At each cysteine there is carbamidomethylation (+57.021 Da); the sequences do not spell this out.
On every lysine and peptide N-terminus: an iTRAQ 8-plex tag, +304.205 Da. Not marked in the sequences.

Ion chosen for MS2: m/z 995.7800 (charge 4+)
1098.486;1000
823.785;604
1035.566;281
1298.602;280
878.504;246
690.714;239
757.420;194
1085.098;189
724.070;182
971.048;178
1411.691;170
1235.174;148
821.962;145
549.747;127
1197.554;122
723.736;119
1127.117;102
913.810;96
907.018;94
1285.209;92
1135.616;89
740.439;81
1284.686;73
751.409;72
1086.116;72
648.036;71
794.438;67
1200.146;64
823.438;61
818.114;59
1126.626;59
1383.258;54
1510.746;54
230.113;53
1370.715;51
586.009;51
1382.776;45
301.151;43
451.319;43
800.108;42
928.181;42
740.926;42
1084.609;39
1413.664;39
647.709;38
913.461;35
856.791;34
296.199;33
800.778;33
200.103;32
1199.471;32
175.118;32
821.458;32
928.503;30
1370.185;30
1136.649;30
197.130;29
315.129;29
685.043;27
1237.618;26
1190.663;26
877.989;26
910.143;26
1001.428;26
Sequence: KLINDATDYLGQEVTQAVITVPAYFN(deam)DSQR isolated at M+1
Confidence: 65%
Alternatives: KLINDATDYLGQEVTQAVITVPAYFNDSQ(deam)R isolated at M+1 (25%)
Source protein: Chaperone protein dnaK (dnaK, A0T0H7) | Protein positions: 122-151
Assigned peaks, taking the likeliest candidate: 175.118 -> y1; 197.130 -> internal-VP; 200.103 -> internal-QA; 230.113 -> internal-TQ; 301.151 -> internal-TQA; 315.129 -> internal-GQE; 549.747 -> y9^2+; 740.439 -> b8^2+; 821.962 -> b9^2+; 878.504 -> b10^2+; 907.018 -> b11^2+; 971.048 -> b12^2+; 1001.428 -> y8; 1035.566 -> b13^2+; 1085.098 -> b14^2+; 1098.486 -> y9; 1126.626 -> b15-18^2+; 1127.117 -> b15-17^2+; 1135.616 -> b15^2+; 1190.663 -> b16-18^2+; 1197.554 -> y10; 1235.174 -> b17^2+; 1284.686 -> b18^2+; 1298.602 -> y11; 1382.776 -> b20-18^2+; 1383.258 -> b20-17^2+; 1411.691 -> y12; 1510.746 -> y13

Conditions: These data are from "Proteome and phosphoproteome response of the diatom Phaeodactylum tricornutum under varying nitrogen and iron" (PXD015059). Sample from Phaeodactylum tricornutum. The sample was digested using trypsin. The measurements were made on LTQ Orbitrap Velos.